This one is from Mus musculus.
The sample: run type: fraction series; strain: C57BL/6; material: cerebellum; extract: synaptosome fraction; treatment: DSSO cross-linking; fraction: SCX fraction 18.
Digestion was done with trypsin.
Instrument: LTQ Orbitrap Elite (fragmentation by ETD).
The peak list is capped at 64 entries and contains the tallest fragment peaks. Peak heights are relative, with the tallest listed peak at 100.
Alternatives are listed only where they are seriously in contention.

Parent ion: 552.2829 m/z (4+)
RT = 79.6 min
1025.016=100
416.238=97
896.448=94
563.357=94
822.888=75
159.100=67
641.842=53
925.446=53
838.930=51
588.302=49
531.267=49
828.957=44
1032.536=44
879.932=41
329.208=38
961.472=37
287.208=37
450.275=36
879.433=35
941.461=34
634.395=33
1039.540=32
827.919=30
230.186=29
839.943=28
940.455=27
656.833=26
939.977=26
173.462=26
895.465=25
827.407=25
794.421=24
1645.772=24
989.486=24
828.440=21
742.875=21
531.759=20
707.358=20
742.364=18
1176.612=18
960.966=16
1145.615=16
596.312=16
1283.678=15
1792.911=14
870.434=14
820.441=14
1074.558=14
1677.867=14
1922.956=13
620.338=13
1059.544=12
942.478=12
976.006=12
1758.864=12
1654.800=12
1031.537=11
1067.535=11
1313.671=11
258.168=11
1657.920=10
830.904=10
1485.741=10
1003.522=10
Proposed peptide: IVGYIAC[+57.0215]THLHAPPEDSAVR (prob. 99%)
Modifications: carbamidomethylation on C7
Elemental formula: C97H152N28O29S
Calculated mass: 2205.1001 Da
Precursor error: +1.1 ppm
Matched intensity: 73%
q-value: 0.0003
Source protein: Sphingomyelin phosphodiesterase 3 (Smpd3, Q9JJY3)
Organism: Mus musculus
Residues the ladder does not order: I1-V2, A12-E15
Fragment ions:
1025.02  c19²⁺
416.24  z4
896.45  c16²⁺
563.36  c5
822.89  z15²⁺
159.10  z1
641.84  c11²⁺
925.45  z9
838.93  c15²⁺
588.30  z11²⁺
531.27  z5
1032.54  c9
879.93  z16²⁺ isotope
329.21  z3
961.47  z17²⁺ isotope
287.21  c3
450.28  c4
879.43  z16²⁺
634.40  c6
230.19  c2
656.83  z12²⁺
939.98  c17²⁺
895.47  c8
794.42  c7
1645.77  z15+H
989.49  z18²⁺
531.76  z10²⁺
707.36  z13²⁺
1176.61  z11+H
960.97  z17²⁺
1145.62  c10
870.43  y8
1758.86  z16+H
1313.67  z12+H
258.17  z2